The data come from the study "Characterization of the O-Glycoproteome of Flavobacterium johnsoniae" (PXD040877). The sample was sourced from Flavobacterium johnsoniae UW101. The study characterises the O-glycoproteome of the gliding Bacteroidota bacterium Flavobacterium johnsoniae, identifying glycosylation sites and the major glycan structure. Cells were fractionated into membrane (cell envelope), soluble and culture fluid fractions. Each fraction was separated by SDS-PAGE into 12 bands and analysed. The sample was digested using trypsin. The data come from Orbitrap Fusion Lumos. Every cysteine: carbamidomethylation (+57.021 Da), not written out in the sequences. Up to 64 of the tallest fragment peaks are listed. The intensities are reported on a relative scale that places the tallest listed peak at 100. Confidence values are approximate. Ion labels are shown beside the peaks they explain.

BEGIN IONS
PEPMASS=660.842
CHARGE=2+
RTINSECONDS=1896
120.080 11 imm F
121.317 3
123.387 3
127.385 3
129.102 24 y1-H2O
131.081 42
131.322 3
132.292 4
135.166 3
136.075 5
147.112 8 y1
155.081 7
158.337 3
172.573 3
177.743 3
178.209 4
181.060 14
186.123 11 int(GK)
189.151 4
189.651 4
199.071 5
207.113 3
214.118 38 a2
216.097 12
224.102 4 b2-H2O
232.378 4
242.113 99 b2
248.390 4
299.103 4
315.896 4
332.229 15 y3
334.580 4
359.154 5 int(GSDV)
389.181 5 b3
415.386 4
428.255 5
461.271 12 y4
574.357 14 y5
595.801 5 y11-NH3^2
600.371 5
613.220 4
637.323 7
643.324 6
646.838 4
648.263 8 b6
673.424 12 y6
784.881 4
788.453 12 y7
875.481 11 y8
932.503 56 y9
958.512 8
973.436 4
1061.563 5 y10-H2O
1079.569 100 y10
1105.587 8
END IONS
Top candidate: [Delta:H(2)C(2)]-SQFGSDVLEGKK
Assignment confidence: highly likely, 85%
Modified residues: an acetaldehyde adduct on the N-terminus; Monoisotopic mass: 1319.6721 Da; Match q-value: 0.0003; Taxon: Flavobacterium johnsoniae; Measured neutral mass: 1319.669 Da